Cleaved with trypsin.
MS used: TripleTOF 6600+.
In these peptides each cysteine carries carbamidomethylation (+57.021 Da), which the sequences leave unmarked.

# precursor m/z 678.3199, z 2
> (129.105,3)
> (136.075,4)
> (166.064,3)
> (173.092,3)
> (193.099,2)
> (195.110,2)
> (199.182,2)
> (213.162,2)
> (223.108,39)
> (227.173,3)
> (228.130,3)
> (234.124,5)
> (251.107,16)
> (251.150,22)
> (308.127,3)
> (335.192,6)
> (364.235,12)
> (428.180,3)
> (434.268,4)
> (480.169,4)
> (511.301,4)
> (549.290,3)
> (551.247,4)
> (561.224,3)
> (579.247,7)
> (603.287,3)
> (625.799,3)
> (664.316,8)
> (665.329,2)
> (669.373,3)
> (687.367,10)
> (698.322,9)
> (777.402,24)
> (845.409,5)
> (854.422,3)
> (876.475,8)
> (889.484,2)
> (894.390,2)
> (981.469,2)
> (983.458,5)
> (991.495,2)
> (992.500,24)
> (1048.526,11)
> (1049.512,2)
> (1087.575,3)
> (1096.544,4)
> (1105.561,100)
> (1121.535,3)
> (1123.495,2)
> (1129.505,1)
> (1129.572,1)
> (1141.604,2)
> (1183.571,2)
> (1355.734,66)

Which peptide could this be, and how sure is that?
{"SYGGDVIDDVTSK": "99%"}

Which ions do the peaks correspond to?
{"136.075": "Y immonium", "223.108": "a2", "251.107": "b2", "308.127": "b3", "335.192": "y3", "434.268": "y4", "480.169": "b5", "549.290": "y5", "551.247": "a6", "561.224": "b6-18", "579.247": "b6", "625.799": "y12-18^2", "664.316": "y6", "777.402": "y7", "876.475": "y8", "991.495": "y9", "1048.526": "y10", "1105.561": "y11"}

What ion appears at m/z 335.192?
The peak at m/z 335.192 is y3: the last 3 residues (TSK), charge 1+.

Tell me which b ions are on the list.
b2, b3, b5 and b6.

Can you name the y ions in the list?
y3, y4, y5, y6, y7, y8, y9, y10 and y11.

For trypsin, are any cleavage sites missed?
No.